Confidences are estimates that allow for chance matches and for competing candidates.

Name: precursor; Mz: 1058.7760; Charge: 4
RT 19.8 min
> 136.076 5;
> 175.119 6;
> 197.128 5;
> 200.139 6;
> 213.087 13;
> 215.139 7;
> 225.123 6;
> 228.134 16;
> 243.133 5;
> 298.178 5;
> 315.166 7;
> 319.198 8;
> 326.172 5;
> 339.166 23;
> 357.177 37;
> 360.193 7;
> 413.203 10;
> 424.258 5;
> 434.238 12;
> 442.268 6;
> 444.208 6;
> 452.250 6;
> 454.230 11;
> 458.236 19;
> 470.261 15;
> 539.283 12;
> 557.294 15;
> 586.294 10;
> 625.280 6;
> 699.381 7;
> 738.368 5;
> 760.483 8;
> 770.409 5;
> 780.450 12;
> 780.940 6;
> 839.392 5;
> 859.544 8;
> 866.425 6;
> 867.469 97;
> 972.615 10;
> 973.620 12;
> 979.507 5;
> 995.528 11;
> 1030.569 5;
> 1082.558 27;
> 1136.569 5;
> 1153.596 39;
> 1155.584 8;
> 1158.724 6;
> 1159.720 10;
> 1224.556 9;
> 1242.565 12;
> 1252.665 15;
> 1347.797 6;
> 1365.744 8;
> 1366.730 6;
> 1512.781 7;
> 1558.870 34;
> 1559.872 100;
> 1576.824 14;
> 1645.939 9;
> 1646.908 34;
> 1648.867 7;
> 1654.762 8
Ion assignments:
175.12 → y1
458.24 → y4
586.29 → y5
699.38 → y6
770.41 → y7
867.47 → y8
434.24 → y8^2
995.53 → y9
1082.56 → y10
1153.60 → y11
1252.67 → y12
1365.74 → y13
1512.78 → y14
1242.57 → b12
1654.76 → b16
1136.57 → y11-NH3
360.19 → b3-H2O
1224.56 → b12-H2O
298.18 → int(SPL)
326.17 → int(PDI)
413.20 → int(PLSD)
454.23 → int(PDIQ)
625.28 → int(PLSDPD)
136.08 → imm. Y
Peptide: YTLSYTSGPQGSPLSDPDIQITGNNIM(ox)LVASQPALQGPER (0.90)
Modifications: oxidation on M27; Molecular formula: C183H291N49O64S; Explained intensity: 40%; Cleavages seen: 14 of 39; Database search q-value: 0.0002; Measured neutral mass: 4231.075 Da; Residues the ladder does not order: Y1-S12, P13-D16, P17-I26, G37-E39
Likely interfering peptide: EINLAPDSSSVVVSGLMVATK/2 at m/z 1059.06, with b2 243.13, y3 319.20, b3 357.18, b4 470.26, y16 1576.82

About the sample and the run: Conditions of this sample: strain: H9c2. The peptides result from digestion with trypsin. Dissociation method: HCD.